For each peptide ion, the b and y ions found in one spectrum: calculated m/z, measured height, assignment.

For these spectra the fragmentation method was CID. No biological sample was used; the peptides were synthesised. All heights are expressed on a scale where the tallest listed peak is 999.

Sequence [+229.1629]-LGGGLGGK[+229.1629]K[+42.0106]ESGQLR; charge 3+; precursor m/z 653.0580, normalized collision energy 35
288.203	40	y2
343.254	290	b1
400.276	120	b2
416.262	30	y3
430.235	20	y7²⁺
457.297	90	b3
473.283	110	y4
514.319	260	b4
549.855	450	b8²⁺
560.315	819	y5
608.864	30	y8²⁺
627.403	280	b5
634.908	130	b9²⁺
637.375	130	y9²⁺
665.886	170	y10²⁺
684.424	140	b6
689.358	150	y6
699.429	779	b10²⁺
722.428	90	y11²⁺
741.446	50	b7
742.945	170	b11²⁺
750.938	150	y12²⁺
771.456	280	b12²⁺
779.449	190	y13²⁺
807.960	999	y14²⁺
835.486	799	b13²⁺
859.463	170	y7
892.028	899	b14²⁺
1098.703	20	b8
1216.721	10	y8
1273.743	20	y9
1330.764	40	y10

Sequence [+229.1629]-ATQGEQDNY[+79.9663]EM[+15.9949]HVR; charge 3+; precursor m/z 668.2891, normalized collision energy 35
206.127	10	y3²⁺
274.187	160	y2
279.644	30	y4²⁺
301.207	70	b1
344.166	30	y5²⁺
402.255	150	b2
411.246	300	y3
465.681	100	y6²⁺
522.702	480	y7²⁺
530.314	500	b3
558.282	180	y4
580.216	210	y8²⁺
587.335	410	b4
644.245	90	y9²⁺
687.324	360	y5
708.766	60	y10²⁺
716.378	999	b5
737.277	110	y11²⁺
801.306	10	y12²⁺
844.436	450	b6
851.830	160	y13²⁺
865.340	360	b12²⁺
914.874	519	b13²⁺
930.354	230	y6
959.463	559	b7
1044.397	150	y7
1073.506	100	b8
1159.424	180	y8
1316.536	30	b9
1445.578	30	b10
1592.614	20	b11

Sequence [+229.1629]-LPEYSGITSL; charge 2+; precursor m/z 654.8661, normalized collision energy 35
219.134	100	y2
320.182	366	y3
343.254	166	b1
490.287	67	y5
569.350	100	b3
577.319	166	y6
732.413	200	b4
740.383	67	y7
819.445	100	b5
876.466	200	b6
966.478	166	y9
989.551	999	b7
1090.598	333	b8

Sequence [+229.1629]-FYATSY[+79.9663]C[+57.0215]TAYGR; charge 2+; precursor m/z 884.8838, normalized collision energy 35
377.239	679	b1
395.204	250	y3
466.241	190	y4
485.678	20	y7²⁺
529.194	30	y8²⁺
540.302	999	b2
567.289	80	y5
579.718	50	y9²⁺
611.339	679	b3
615.236	20	y10²⁺
696.768	30	y11²⁺
712.387	390	b4
727.319	220	y6
799.419	450	b5
970.349	190	y7
1042.448	150	b6
1057.381	490	y8
1158.429	849	y9
1202.479	90	b7
1229.466	879	y10
1303.527	90	b8
1374.564	480	b9
1392.529	769	y11
1537.627	190	b10
1594.649	290	b11